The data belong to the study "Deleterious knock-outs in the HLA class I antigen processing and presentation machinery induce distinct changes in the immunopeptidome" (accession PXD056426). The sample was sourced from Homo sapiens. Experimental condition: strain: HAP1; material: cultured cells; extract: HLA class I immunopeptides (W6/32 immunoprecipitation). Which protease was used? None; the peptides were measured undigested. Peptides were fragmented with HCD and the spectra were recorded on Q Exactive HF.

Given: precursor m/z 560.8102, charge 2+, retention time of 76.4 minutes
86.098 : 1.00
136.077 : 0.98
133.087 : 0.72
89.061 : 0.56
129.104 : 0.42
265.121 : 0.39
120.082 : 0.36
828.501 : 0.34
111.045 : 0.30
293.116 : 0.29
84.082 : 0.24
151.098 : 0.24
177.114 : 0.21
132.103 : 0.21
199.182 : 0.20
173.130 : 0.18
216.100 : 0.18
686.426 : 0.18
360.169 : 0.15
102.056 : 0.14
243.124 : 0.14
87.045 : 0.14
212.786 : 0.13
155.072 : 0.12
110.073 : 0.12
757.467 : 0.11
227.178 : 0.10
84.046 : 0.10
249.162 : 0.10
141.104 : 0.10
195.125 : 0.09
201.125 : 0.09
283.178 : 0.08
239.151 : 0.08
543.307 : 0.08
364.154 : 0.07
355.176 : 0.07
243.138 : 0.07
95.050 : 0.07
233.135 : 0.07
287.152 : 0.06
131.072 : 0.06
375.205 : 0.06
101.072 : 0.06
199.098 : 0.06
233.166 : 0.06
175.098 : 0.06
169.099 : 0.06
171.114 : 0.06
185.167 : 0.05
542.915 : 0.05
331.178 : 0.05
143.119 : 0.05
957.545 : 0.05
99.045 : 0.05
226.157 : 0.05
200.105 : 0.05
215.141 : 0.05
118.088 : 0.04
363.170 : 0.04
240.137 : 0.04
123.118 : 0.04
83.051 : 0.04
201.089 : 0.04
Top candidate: YEAAVALRDI
Confidence: weak
Close rivals: YEAAGEIVRL [very weak]
The evidence is split between these peptides.
Precursor neutral mass: 1119.606 Da
Peak identities (top candidate): Imm-E-H2O at 84.05, Imm-L/I at 86.10, Imm-E at 102.06, y1 at 132.10, Imm-Y at 136.08, a2 at 265.12, b2 at 293.12, b3 at 364.15, y6 at 686.43, y7 at 757.47, y8 at 828.50, y9 at 957.55